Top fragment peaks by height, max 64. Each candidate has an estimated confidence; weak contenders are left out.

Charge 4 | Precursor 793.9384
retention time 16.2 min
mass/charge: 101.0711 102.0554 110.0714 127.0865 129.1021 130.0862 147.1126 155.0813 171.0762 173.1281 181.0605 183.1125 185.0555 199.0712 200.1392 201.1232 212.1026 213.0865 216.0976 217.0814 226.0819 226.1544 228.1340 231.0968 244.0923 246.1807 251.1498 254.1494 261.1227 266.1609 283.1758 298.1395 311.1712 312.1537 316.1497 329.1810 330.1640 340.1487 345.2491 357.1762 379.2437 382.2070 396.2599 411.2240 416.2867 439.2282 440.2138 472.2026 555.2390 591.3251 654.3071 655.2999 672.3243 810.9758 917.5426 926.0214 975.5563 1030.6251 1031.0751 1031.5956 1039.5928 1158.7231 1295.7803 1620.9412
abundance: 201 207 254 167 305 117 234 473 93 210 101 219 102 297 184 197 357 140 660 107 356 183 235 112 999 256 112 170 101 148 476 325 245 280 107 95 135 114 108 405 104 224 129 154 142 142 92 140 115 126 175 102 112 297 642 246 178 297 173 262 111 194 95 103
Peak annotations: 101.0711 = imm(Q), 102.0554 = imm(E), 110.0714 = imm(H), 127.0865 = int(GP-CO), 129.1021 = y1-H2O, 130.0862 = y1-NH3, 147.1126 = y1, 155.0813 = int(GP), 173.1281 = y3^2+, 183.1125 = int(TV-H2O), 199.0712 = int(DT-H2O), 200.1392 = int(VQ-CO), 201.1232 = int(TV), 212.1026 = int(GPG), 213.0865 = int(PD), 216.0976 = a2, 217.0814 = int(DT), 226.0819 = b2-H2O, 228.1340 = int(VQ), 231.0968 = int(TE), 244.0923 = b2, 246.1807 = y2, 251.1498 = int(LH), 254.1494 = int(PGV), 261.1227 = int(PY), 266.1609 = int(HK), 298.1395 = int(DTV-H2O), 311.1712 = int(GPGV), 312.1537 = int(LDT-H2O), 316.1497 = int(DTV), 329.1810 = a3, 330.1640 = int(LDT), 340.1487 = b3-NH3, 345.2491 = y3, 357.1762 = b3, 379.2437 = int(LHK), 382.2070 = int(PGVQ), 416.2867 = y4, 472.2026 = b4, 555.2390 = b5-H2O, 591.3251 = int(PDLHK), 654.3071 = b6-H2O, 672.3243 = b6, 810.9758 = y14^2+, 917.5426 = y8, 926.0214 = y16^2+, 975.5563 = y17^2+, 1030.6251 = y9, 1031.0751 = y18-NH3^2+, 1039.5928 = y18^2+, 1158.7231 = y10, 1295.7803 = y11, 1620.9412 = y14
Peptide: NELDTVLGPGVQVTEPDLHKLPYLQAVVK 50%; alternatively NEIDTVLGPGVQVTEPDLHKLPYLQAVVK 50%
Measured neutral mass: 3171.724 Da

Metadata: Proteins were proteolysed with trypsin. Mass spectrometer used: Q Exactive.